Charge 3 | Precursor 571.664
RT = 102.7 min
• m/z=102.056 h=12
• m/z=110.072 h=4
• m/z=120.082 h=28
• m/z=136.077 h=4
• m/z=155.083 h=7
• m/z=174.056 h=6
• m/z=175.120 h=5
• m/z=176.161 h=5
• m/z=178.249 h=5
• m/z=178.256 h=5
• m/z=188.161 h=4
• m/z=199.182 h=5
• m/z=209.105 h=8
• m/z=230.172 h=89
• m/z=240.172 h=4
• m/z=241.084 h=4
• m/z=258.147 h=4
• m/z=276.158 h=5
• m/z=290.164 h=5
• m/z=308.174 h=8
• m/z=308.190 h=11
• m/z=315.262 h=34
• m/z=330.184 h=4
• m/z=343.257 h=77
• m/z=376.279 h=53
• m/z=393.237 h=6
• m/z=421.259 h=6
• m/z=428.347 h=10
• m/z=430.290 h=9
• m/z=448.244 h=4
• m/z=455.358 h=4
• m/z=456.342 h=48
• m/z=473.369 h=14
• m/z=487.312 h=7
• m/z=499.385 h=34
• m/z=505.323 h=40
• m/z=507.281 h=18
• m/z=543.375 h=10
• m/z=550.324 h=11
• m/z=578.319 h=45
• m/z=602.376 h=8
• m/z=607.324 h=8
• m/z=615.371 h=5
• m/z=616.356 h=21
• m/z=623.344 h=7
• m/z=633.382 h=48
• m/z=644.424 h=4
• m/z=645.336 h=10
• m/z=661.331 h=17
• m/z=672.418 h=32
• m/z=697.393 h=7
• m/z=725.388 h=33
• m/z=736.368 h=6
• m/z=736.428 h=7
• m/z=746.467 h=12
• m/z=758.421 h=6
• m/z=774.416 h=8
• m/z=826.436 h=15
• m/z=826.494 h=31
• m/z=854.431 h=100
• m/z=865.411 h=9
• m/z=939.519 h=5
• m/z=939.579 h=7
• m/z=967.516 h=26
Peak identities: 376.279 -> y_1 | 505.323 -> y_2 | 633.382 -> y_3 | 746.467 -> y_4 | 393.237 -> b_1 | 507.281 -> b_2 | 578.319 -> b_3 | 725.388 -> b_4 | 854.431 -> b_5 | 967.516 -> b_6 | 487.312 -> y_2-H2O | 615.371 -> y_3-H2O | 616.356 -> y_3-NH3 | 308.190 -> y_3-H2O^2+ | 550.324 -> a_3 | 697.393 -> a_4 | 826.436 -> a_5 | 939.519 -> a_6 | 102.056 -> imm. E | 120.082 -> imm. F | 136.077 -> imm. Y | 230.172 -> cleaved tag
Match: [+229.1629]-YNAFELIQEK[+229.1629] [0.99]
Mods: a TMT 6/10/11-plex tag on the N-terminus and a TMT 6/10/11-plex tag on K10; Chemical formula: C74[13C]8H127N15[15N]2O22; Intensity explained: 55%; Bond coverage: 9 of 9; Species: Desulfitobacterium hafniense; Peptide ends: one end was not made by the enzyme

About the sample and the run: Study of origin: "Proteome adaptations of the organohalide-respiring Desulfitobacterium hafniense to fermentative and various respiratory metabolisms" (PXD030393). Derived from Desulfitobacterium hafniense DCB-2. Cell pellets sonicated, SDS-solubilised, FASP digestion with Lys-C/trypsin, TMT10plex labelling, pooled, OFF-Gel fractionation into 12 fractions; nano RP C18 LC on Orbitrap Fusion Lumos, top-speed DDA with HCD. Sample details: strain: DCB-2; material: cells; extract: OFF-Gel peptide fraction; fraction: 02. Peptides were generated by digestion with trypsin. Spectra were acquired by HCD fragmentation; the instrument was Orbitrap Fusion Lumos.